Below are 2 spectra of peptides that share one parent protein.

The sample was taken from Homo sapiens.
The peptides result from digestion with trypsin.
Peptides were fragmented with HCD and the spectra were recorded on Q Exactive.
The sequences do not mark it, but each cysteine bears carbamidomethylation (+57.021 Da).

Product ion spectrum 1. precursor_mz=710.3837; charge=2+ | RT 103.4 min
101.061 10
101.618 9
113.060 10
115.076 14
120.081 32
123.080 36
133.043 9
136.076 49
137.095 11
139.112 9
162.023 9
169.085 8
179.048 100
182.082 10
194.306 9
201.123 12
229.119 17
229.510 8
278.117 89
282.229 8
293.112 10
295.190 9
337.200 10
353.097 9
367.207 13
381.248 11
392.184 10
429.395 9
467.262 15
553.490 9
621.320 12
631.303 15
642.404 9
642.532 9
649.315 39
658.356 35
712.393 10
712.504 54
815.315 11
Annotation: 179.048 is y1+; 278.117 is y2+; 658.356 is y6+; 229.119 is b2+; 392.184 is b3+; 649.315 is b6+; 631.303 is b6-H2O+; 201.123 is a2+; 621.320 is a6+; 381.248 is internal-LIGP; 133.043 is Imm-C(cam); 136.076 is Imm-Y
Peptide call: DLYSGLIGPLIVC
Estimated confidence: 99%

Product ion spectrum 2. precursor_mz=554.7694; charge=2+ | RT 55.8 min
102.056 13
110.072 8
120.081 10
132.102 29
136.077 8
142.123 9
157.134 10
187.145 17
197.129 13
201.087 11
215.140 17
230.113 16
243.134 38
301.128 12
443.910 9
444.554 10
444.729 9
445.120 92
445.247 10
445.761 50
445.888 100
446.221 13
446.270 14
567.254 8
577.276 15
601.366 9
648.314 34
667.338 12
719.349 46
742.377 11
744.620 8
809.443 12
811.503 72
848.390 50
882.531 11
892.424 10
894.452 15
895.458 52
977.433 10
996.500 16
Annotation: 132.102 is y1+; 301.128 is b2+; 577.276 is b4+; 648.314 is b5+; 719.349 is b6+; 848.390 is b7+; 977.433 is b8+; 243.134 is y2-H2O+; 102.056 is Imm-E; 110.072 is Imm-H; 136.077 is Imm-Y
Peptide call: HYYIAAEEI
Estimated confidence: 99%

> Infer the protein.
Ceruloplasmin (CP, P00450).

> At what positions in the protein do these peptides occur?
HYYIAAEEI (373-381), DLYSGLIGPLIVC (888-900).

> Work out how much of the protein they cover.
The peptides cover 22 of the 1065 residues, i.e. 2%.